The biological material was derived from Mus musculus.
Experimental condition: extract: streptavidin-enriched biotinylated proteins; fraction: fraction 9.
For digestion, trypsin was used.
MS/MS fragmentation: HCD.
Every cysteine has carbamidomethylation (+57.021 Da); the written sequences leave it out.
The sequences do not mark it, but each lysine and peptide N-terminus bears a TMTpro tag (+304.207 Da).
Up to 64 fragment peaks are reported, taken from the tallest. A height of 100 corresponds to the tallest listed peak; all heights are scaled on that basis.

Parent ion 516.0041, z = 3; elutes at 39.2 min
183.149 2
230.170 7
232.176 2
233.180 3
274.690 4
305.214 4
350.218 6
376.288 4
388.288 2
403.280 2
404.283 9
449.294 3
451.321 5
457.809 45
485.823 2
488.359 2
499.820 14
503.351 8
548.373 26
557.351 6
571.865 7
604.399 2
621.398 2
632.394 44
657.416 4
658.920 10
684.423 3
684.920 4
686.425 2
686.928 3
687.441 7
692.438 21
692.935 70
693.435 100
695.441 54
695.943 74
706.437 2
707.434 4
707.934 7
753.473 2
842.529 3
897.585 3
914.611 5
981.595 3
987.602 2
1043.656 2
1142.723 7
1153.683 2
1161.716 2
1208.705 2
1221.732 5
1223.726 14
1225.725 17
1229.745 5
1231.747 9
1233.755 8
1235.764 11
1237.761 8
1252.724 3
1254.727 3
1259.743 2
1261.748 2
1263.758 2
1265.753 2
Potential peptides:
1. VVEPIRPK: secure
Calculated mass: 1544.9899 Da
Matched intensity: 29%
Cleavages seen: 6 of 7
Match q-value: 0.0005
Protein match: 2-aminoethanethiol dioxygenase (Ado, Q6PDY2)
Residues: 211-218
Species: Mus musculus
Observed mass: 1544.990 Da
Fragment annotation:
183.149 2 none
230.170 7 none
232.176 2 none
233.180 3 none
274.690 4 y2(2+)
305.214 4 whole tag
350.218 6 none
376.288 4 a1
388.288 2 none
403.280 2 none
404.283 9 b1
449.294 3 y5-NH3(2+)
451.321 5 y1
457.809 45 y5(2+)
485.823 2 none
488.359 2 none
499.820 14 b6(2+)
503.351 8 b2
548.373 26 y2
557.351 6 none
571.865 7 y7(2+)
604.399 2 a3
621.398 2 none
632.394 44 b3
657.416 4 none
658.920 10 none
684.423 3 none
684.920 4 none
686.425 2 none
686.928 3 none
687.441 7 y3-NH3
692.438 21 none
692.935 70 none
693.435 100 none
695.441 54 none
695.943 74 none
706.437 2 none
707.434 4 none
707.934 7 none
753.473 2 none
842.529 3 b5
897.585 3 y5-NH3
914.611 5 y5
981.595 3 none
987.602 2 none
1043.656 2 y6
1142.723 7 y7
1153.683 2 none
1161.716 2 none
1208.705 2 none
1221.732 5 none
1223.726 14 none
1225.725 17 none
1229.745 5 none
1231.747 9 none
1233.755 8 none
1235.764 11 none
1237.761 8 none
1252.724 3 none
1254.727 3 none
1259.743 2 none
1261.748 2 none
1263.758 2 none
1265.753 2 none